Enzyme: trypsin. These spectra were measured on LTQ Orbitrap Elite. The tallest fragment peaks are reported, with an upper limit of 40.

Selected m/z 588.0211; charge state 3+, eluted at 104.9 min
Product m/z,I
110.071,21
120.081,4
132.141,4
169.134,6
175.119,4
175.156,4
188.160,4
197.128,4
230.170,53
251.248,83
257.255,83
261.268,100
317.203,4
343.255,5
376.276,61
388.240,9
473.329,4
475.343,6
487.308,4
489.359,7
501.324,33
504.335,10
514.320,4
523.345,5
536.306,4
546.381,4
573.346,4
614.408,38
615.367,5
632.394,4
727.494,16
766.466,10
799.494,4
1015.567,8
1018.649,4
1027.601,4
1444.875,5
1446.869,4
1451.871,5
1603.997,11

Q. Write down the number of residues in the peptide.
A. The peptide is 12 residues long.

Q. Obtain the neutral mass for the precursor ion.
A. The m/z less the proton mass (1.00728), all multiplied by 3, is 1761.041 Da.

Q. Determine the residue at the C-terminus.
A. It is lysine (K).

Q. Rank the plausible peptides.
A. [TMT6plex]-SALILTSNTQQK[TMT6plex]
Estimated confidence: firm, 99%

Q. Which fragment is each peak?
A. 230.170 = intact tag, 317.203 = b1, 376.276 = y1, 388.240 = b2, 473.329 = a3, 487.308 = y2-NH3, 501.324 = b3, 504.335 = y2, 614.408 = b4, 615.367 = y3-NH3, 632.394 = y3, 727.494 = b5